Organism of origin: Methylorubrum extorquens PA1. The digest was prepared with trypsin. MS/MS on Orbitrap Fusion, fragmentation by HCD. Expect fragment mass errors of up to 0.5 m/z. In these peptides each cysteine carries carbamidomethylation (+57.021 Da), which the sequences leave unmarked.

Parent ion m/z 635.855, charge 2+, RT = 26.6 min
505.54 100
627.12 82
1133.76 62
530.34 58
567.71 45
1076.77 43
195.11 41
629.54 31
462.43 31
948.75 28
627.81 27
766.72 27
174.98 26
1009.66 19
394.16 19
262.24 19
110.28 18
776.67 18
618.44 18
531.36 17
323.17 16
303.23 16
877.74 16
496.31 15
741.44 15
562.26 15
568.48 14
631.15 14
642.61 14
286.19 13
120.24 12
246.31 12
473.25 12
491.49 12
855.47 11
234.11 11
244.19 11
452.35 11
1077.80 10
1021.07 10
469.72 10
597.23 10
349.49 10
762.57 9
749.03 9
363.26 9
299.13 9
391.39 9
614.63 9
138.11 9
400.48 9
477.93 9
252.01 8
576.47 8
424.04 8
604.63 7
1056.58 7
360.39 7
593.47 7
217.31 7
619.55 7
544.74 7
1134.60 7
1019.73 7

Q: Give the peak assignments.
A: [(120.24, "immonium F"), (174.98, "y1"), (195.11, "b2"), (234.11, "b3-H2O"), (252.01, "b3"), (286.19, "y2-NH3"), (303.23, "y2"), (323.17, "b4"), (394.16, "b5"), (567.71, "y12++"), (627.12, "p-H2O++"), (776.67, "y7"), (855.47, "b10"), (877.74, "y8"), (948.75, "y9"), (1019.73, "y10"), (1076.77, "y11"), (1077.80, "y11 iso1"), (1133.76, "y12"), (1134.60, "y12 iso1")]

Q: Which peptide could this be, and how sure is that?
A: HGGAATAAAFLKR
Confidence in the match: secure, 99%

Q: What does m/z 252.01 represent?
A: Assignment for m/z 252.01: b3, i.e. the first 3 residues (HGG), charge 1+.

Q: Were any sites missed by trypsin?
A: No cut occurred after K12, so the count is 1.